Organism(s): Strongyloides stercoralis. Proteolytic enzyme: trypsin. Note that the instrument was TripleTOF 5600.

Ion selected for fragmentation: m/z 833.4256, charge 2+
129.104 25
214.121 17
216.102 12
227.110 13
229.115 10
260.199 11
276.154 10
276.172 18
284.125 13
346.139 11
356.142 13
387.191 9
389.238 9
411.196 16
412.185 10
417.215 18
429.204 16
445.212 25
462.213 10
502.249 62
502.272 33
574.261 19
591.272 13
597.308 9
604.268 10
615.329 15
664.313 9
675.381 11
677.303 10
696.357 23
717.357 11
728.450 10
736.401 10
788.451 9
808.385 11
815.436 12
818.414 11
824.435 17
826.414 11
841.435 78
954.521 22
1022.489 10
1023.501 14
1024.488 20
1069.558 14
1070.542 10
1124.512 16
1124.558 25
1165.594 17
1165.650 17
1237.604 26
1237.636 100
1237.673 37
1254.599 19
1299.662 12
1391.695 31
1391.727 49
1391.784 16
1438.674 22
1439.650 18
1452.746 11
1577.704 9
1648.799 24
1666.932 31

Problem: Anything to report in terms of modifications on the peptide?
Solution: None to report.

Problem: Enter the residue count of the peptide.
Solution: Peptide length = 15 residues.

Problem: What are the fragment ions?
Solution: 276.154 is y2 +EK, 502.249 is y4 +PE, 615.329 is y5 +L, 841.435 is y7 +PE, 954.521 is y8 +L, 1069.558 is y9 +D, 1237.636 is y11 +PA, 1452.746 is y13 +TN, 214.121 is b2 +VN, 429.204 is b4 +TN, 597.308 is b6 +PA, 129.104 is y1-H2O, 387.191 is y3-H2O, 411.196 is b4-H2O, 412.185 is b4-NH3, 808.385 is b8-NH3, 824.435 is precursor-H2O 2+, 284.125 is int(PAD)

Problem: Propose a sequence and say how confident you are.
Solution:
#1 VNTNPADLPELPEEK [99%]

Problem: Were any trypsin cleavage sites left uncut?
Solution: No, none.

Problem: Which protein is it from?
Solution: Calponin homolog OV9M (A0AAF5D6H5), residues 310 to 324 (not unique: other genes encoding it, 1).